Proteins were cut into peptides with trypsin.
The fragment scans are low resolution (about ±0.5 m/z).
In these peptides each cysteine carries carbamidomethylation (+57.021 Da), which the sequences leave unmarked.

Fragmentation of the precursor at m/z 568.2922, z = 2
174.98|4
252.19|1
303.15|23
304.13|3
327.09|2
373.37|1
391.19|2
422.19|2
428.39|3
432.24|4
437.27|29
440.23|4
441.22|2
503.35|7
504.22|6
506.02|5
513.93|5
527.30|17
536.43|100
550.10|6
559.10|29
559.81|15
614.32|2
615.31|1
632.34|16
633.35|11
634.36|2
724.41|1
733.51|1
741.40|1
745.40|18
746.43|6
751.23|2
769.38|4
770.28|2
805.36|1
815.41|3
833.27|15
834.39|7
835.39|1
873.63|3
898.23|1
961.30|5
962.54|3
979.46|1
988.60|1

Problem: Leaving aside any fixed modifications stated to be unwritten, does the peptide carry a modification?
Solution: Yes, modified as follows: oxidation on M1.

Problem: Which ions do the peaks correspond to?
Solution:
y1 174.98
y2 303.15
y7-H2O^2+ 428.39
y3 432.24
y7^2+ 437.27
y4 503.35
precursor-H2O^2+ 559.10
y5 632.34
y6 745.40
y6 isotope 746.43
b7-H2O 815.41
b7 833.27
b7 isotope 834.39
y7 873.63
b8 961.30

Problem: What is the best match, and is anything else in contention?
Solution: M[+15.9949]DKLEAEKR (99%)

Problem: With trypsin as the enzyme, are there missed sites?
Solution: 2 in total, after K3 and K8.